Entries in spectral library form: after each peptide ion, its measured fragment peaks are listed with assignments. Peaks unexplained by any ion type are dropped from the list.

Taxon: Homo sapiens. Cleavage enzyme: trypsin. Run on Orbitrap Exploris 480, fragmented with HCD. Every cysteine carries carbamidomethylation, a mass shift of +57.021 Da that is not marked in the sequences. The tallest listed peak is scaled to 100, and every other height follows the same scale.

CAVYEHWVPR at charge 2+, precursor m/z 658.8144
175.119 53 y1
204.081 55 a2
232.076 79 b2
255.146 14 y2-NH3
272.172 51 y2
303.148 11 a3
331.141 57 b3
371.241 23 y3
493.746 13 y7++
543.283 25 y8++
557.323 33 y4
649.806 14 prec-H2O++
650.306 20 prec-NH3++
694.380 57 y5
823.424 41 y6
946.383 15 b7
986.486 100 y7
1045.458 15 b8
1085.556 51 y8
Confidence in the match: near certain

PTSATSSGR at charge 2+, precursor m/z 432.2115
112.086 9 R-NH3 immonium
157.109 5 y1-H2O
158.093 9 y1-NH3
171.113 49 a2
175.119 25 y1
181.097 9 b2-H2O
199.108 27 b2
215.114 5 y2-NH3
268.130 9 b3-H2O
406.206 13 y4
507.253 22 y5
578.294 21 y6
647.315 7 y7-H2O
665.322 100 y7
766.371 79 y8
Confidence in the match: very likely